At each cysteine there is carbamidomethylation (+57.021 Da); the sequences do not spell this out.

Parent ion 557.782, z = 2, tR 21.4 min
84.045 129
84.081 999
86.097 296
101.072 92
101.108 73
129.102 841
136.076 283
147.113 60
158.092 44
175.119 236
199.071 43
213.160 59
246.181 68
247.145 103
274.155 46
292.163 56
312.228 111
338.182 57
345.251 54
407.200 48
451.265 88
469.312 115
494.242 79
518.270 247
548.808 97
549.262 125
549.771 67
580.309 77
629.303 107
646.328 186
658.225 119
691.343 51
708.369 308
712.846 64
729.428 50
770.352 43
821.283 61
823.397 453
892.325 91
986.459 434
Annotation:
y1 175.12
y2 338.18
y3 451.27
y4 580.31
y5 708.37
y6 823.40
y7 986.46
b2 292.16
y1-NH3 158.09
y5-NH3 691.34
b2-H2O 274.16
a1 101.11
p-NH3++ 549.26
immonium E-H2O 84.05
immonium K-NH3 84.08
immonium L/I 86.10
immonium Q 101.07
immonium Y 136.08
What it could be:
1. KYDQELYR, 0.99
Chemical formula: C50H75N13O16 | Bond coverage: 7 of 7 | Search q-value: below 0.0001 | Source protein: Ryanodine receptor 1 (Ryr1, E9PZQ0) | Protein positions: 2691-2698 | Organism: Mus musculus

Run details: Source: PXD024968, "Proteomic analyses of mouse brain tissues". In terms of species, the sample is from Mus musculus. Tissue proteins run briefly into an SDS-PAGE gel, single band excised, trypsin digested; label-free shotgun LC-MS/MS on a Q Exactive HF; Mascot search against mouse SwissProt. Proteins were cut into peptides with trypsin. The fragmentation method was HCD, and the measurements were made on Q Exactive HF.